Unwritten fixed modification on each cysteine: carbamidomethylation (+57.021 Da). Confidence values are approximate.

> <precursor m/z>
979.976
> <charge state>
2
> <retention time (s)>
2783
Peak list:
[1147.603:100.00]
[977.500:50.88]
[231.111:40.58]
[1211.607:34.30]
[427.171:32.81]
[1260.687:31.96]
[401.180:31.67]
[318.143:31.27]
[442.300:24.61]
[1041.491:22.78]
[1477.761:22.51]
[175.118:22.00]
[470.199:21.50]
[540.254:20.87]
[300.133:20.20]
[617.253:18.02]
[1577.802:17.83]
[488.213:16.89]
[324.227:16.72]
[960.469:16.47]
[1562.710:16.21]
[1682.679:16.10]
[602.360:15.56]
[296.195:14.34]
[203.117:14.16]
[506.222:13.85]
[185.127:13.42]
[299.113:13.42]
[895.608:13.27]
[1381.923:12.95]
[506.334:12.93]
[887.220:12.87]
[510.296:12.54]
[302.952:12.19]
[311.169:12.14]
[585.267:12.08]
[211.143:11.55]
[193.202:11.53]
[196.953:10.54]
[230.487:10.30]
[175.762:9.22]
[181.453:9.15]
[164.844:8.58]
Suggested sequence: (+26)-FGSTSELGIYEM(ox)LGSGLR, 40%
Neutral mass: 1957.937 Da
Assigned peaks: y1 (175.118), a2 (203.117), b2 (231.111), b3-18 (300.133), b3 (318.143), b4-18 (401.180), b5-18 (488.213), b5 (506.222), y6 (602.360), b6-18 (617.253), y9-64 (977.500), y9 (1041.491), y11-64 (1147.603), y11 (1211.607), y12-64 (1260.687), y15-64 (1577.802)

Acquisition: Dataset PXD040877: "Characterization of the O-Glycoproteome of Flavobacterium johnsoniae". The sample was taken from Flavobacterium johnsoniae UW101. Protein digestion was performed with trypsin. Data acquired on Orbitrap Fusion Lumos.